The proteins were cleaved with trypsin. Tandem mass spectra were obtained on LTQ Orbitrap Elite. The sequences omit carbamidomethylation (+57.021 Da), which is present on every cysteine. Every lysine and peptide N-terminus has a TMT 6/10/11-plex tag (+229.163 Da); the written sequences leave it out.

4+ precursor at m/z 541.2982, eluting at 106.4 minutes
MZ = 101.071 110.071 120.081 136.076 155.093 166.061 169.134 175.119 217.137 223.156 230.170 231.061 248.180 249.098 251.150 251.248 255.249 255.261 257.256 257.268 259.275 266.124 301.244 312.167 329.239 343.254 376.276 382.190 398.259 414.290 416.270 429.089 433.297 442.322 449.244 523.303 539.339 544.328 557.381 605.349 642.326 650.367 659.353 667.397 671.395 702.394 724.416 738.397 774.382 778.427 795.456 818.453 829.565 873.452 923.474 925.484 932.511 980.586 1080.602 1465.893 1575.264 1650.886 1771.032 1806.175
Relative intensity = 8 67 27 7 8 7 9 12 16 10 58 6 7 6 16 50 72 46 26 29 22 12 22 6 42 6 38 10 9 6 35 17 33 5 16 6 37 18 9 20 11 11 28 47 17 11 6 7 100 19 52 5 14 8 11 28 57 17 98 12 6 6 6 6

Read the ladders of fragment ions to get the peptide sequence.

The 4+ precursor ion, m/z 541.2982, has neutral mass 2161.164 Da.

Reading from the C-terminal end, the y series starts at water plus a proton (19.018):
y1 376.276: +357.258 = K(+229.16)
y2 539.339: +163.063 = Y
y3 667.397: +128.058 = Q
y4 795.456: +128.059 = Q
y5 932.511: +137.055 = H
From the last y ion up to MH+: 1229.66 = residues left unassigned

b series, read from the N-terminus, starting from a proton (1.007):
b1 329.239: +328.232 = V with the terminal +229.16
b2 416.270: +87.031 = S
b3 544.328: +128.058 = Q
b4 659.353: +115.025 = D
b5 774.382: +115.029 = D
b6 873.452: +99.070 = V

b 873.452 plus y 932.511 differs from the neutral mass plus two protons by 357.22 = residues left unassigned

Sequence with mass gaps: VSQDDV{357.22}HQQYK.

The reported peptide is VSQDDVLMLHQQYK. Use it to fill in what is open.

357.22 = LML (calculated 357.209)
Calculated mass 2161.161 Da; observed 2161.164 Da.

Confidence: 0.99
Ion assignments: imm Q 101.071; imm H 110.071; imm Y 136.076; int(LH-CO) 223.156; intact tag 230.170; int(DD) 231.061; int(LH) 251.150; int(HQ) 266.124; a1 301.244; b1 329.239; y1 376.276; int(MLH) 382.190; b2-H2O 398.259; b2 416.270; y6++ 523.303; y2 539.339; b3 544.328; b4-NH3 642.326; y3-NH3 650.367; b4 659.353; y3 667.397; b5 774.382; y4-NH3 778.427; y4 795.456; b6 873.452; y5 932.511